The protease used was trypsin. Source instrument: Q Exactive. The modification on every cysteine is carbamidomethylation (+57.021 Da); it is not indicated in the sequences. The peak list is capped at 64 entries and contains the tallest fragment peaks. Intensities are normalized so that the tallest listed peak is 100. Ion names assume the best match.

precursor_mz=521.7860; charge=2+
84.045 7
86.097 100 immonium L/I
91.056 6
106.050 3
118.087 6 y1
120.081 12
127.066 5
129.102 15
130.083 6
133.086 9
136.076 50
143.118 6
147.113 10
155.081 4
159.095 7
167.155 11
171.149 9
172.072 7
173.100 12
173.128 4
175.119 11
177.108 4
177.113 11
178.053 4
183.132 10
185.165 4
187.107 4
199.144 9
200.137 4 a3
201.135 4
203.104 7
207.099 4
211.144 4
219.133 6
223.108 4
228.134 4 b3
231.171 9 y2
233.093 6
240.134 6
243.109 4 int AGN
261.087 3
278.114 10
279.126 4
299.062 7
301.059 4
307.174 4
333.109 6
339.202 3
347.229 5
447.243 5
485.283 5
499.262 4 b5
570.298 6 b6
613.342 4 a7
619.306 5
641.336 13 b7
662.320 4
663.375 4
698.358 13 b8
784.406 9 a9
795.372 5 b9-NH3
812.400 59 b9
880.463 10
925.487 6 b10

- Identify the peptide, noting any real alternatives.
  GGIRDAAGNLV (0.99)

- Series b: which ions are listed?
  b3, b5, b6, b7, b8, b9 and b10.

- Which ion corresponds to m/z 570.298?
  What appears at m/z 570.298 is b6, namely the first 6 residues (GGIRDA), charge 1+.

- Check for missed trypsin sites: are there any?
  Missed after R4; count 1.